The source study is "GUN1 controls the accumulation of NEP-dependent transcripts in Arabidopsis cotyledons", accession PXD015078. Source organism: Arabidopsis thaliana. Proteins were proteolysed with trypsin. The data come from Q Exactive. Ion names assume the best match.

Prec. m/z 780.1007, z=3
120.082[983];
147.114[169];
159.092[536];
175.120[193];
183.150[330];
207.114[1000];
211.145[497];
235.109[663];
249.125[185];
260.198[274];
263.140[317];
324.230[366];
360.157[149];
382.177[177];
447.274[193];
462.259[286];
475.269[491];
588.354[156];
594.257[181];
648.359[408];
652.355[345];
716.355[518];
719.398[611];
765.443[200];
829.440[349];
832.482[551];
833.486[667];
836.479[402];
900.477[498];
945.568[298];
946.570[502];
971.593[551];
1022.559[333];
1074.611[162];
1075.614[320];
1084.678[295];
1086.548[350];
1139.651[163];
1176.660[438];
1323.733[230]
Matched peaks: 175.12 is y(1) +R, 716.36 is y(6), 829.44 is y(7) +I, 900.48 is y(8) +A, 1086.55 is y(9) +W, 211.15 is b(2) +LP, 324.23 is b(3) +I, 1139.65 is b(10), 652.36 is y(6)-CH4SO, 765.44 is y(7)-CH4SO, 836.48 is y(8)-CH4SO, 1022.56 is y(9)-CH4SO, 183.15 is a(2), 120.08 is Imm-F, 159.09 is Imm-W
ID: LPIIFVVENNLWAIGM(ox)SHLR, 0.90
Modifications: oxidation on M16
Formula: C109H172N28O27S
Monoisotopic mass: 2337.2667 Da
Error: +5.8 ppm
Intensity explained: 40%
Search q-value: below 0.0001
Neutral mass: 2337.280 Da
Residues the ladder does not order: L1-P2, I4-N10, G15-L19